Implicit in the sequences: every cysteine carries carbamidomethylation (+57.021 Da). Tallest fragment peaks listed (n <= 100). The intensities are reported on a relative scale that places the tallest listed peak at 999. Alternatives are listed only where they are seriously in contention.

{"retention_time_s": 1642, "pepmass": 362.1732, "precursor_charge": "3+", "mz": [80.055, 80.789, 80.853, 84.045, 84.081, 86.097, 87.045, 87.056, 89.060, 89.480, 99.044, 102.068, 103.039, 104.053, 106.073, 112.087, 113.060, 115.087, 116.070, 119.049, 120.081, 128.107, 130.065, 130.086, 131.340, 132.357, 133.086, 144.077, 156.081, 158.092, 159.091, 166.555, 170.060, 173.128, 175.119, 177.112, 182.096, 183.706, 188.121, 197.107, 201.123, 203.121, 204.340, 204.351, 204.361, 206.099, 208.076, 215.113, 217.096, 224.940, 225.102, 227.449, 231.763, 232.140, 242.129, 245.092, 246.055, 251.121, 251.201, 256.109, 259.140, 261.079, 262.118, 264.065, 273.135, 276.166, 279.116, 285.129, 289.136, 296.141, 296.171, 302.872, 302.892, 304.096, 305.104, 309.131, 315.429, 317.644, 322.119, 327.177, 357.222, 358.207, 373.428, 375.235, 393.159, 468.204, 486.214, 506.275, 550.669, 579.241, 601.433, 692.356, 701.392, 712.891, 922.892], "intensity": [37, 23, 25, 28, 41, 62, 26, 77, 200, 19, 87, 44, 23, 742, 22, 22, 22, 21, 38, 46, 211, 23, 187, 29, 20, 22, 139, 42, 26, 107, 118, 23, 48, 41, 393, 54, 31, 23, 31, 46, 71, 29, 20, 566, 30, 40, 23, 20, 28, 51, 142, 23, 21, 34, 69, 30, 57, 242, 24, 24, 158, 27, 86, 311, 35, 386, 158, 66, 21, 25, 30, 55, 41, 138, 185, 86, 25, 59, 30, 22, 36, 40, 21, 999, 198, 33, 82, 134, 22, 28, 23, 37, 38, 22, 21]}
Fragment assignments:
87.06	imm N
104.05	imm M
112.09	imm R-NH3
120.08	imm F
158.09	y1-NH3
159.09	imm W
173.13	internal VT-CO
175.12	y1
188.12	y3++
201.12	internal VT
251.12	a2
259.14	y2-NH3
262.12	internal FN
276.17	y2
279.12	b2
357.22	y3-H2O
358.21	y3-NH3
375.24	y3
393.16	b3
506.28	y4
579.24	b4
692.36	y5
Interpretation: MFNWMVTR
Match confidence: confident
Matched intensity: 51% | Precursor neutral mass: 1083.498 Da | Residues the ladder does not order: M1-F2

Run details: The sample is from Mus musculus. Enzyme: trypsin. The peptide ions were fragmented by HCD; the mass spectrometer was Q Exactive.